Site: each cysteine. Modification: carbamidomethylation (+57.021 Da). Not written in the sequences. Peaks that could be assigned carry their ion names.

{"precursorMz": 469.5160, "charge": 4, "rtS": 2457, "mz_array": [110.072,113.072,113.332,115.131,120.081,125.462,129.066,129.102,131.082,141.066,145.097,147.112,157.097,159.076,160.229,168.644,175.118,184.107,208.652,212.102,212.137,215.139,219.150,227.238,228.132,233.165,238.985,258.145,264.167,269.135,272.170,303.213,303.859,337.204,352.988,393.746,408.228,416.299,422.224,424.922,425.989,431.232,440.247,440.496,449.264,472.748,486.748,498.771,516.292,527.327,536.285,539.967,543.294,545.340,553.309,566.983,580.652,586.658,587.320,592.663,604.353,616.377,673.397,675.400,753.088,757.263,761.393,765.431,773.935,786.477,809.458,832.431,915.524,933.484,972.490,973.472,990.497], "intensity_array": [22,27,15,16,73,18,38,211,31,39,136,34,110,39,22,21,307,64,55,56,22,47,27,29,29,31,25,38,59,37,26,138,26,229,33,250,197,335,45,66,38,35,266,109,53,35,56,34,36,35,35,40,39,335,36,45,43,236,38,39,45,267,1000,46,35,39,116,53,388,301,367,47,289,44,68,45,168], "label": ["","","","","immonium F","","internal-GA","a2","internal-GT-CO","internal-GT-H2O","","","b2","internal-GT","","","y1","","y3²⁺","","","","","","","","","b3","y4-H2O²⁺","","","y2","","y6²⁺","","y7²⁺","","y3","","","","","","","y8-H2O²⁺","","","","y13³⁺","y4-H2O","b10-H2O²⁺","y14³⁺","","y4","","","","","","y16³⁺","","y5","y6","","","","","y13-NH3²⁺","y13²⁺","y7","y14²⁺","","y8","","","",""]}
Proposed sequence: VGTASQRFIELGAEIKR
Conf.: secure, 99%
PTMs: none; Formula: C82H139N25O25; Explained intensity: 65%; Taxon: Homo sapiens

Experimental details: The sample originates from Homo sapiens. Proteins were cut into peptides with trypsin. Which fragmentation method? HCD.